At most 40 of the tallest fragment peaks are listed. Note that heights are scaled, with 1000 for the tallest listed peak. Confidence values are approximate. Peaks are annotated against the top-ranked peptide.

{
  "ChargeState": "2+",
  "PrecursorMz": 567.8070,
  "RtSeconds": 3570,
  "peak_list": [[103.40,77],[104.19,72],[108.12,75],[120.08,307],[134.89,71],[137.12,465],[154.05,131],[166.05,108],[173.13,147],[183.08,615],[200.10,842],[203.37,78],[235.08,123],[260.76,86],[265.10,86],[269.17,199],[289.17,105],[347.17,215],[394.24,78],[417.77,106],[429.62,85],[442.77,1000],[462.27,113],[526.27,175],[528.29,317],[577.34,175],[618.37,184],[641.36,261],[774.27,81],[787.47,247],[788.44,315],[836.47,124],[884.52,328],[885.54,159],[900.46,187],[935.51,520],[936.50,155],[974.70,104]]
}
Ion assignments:
y2	269.17
y5	528.29
y6	641.36
y7	788.44
y8	935.51
b2	200.10
b3	347.17
y1-H2O	137.12
b2-NH3	183.08
imm(F)	120.08
Peptide call: AQFFLGTTNK[Label:13C(6)15N(2)]
Confidence in the match: very strong, 99%
Other candidates: none
Elemental formula: C46[13C]6H79N11[15N]2O15
Monoisotopic mass: 1133.5961 Da
Error: +3.0 ppm
Matched intensity: 48%
Cleavages seen: 5 of 9
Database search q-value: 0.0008
Protein: Armadillo repeat-containing protein 1 (ARMC1, Q9NVT9)
Residues: 131-140
Order not fixed by the main ion series: A1-Q2, G6-T8, N9-K10

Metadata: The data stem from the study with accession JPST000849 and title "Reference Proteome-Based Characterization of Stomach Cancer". Biological source: Homo sapiens. Conditions of this sample: strain: MKN-45; material: cells; health: stomach cancer; fraction: fraction 7. Protein cleavage by trypsin. Mass spectrometer Q Exactive, fragmentation HCD.